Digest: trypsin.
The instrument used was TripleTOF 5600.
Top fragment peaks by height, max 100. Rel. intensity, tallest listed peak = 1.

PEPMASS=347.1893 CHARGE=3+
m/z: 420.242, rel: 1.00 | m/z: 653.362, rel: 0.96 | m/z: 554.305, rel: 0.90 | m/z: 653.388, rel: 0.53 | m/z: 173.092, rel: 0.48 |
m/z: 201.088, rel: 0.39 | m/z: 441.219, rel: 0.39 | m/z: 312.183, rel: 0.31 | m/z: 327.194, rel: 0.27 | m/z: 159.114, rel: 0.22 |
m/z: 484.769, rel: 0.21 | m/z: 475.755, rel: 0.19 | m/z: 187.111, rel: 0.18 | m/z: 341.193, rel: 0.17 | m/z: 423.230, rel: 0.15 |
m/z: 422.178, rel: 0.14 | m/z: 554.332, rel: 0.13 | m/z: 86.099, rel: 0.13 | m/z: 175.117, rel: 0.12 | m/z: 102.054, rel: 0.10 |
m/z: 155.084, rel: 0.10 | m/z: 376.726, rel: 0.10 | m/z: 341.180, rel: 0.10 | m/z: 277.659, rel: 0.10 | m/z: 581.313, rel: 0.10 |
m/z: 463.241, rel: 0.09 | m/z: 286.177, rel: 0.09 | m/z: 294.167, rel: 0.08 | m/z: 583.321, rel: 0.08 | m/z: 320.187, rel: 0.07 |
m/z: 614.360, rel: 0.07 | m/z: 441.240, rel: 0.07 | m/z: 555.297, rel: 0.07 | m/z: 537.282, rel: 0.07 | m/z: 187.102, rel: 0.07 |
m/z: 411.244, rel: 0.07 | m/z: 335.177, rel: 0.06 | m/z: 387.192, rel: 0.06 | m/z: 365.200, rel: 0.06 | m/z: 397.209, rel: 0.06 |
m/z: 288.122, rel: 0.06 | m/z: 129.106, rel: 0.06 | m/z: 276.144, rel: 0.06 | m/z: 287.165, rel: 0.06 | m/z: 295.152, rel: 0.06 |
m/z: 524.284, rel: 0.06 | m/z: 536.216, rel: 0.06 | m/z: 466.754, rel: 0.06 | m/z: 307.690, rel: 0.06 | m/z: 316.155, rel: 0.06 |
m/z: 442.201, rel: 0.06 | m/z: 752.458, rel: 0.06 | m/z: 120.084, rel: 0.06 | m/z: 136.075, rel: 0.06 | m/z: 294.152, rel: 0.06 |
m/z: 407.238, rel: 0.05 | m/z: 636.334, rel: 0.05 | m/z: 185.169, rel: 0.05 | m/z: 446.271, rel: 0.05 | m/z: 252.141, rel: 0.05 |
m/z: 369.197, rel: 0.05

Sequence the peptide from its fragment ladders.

The precursor at m/z 347.1893, charge 3+, has a neutral mass of 1038.546 Da.

Starting from water plus a proton (19.018), the y series reads from the C-terminus:
y1 175.117: +156.099 = R
y2 312.183: +137.066 = H
y3 441.219: +129.036 = E
y4 554.305: +113.086 = L/I
y5 653.362: +99.057 = V
Subtract the last y ion from the whole peptide (MH+): 386.19 = an unresolved gap

b fragments, read from the N-terminus, starting with one proton (1.007):
b2 201.088: +200.081 = perhaps A + E (order unknown)
b3 288.122: +87.034 = S
b4 387.192: +99.070 = V

Putting the steps together: (200.081 Da)SVVLEHR. This is not a full sequence. L = Leu or Ile.

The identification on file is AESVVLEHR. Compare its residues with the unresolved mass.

The gap of 200.081 is AE, calculated 200.080.
Peptide mass: 1038.546 Da (calculated).

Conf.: 99%
Peak identities:
ion	m/z
imm(L/I)	86.099
imm(E)	102.054
a(2)	173.092
y(1)	175.117
b(2)	201.088
y(4)^2+	277.659
int. SVV	286.177
b(3)	288.122
y(2)-18	294.167
y(2)-17	295.152
y(2)	312.183
int. ESV	316.155
y(5)^2+	327.194
parent-18^3+	341.180
y(6)^2+	376.726
b(4)	387.192
y(7)-18^2+	411.244
y(7)^2+	420.242
y(3)	441.219
y(8)-18^2+	475.755
y(8)^2+	484.769
y(4)-17	537.282
y(4)	554.305
y(5)-17	636.334
y(5)	653.362
y(6)	752.458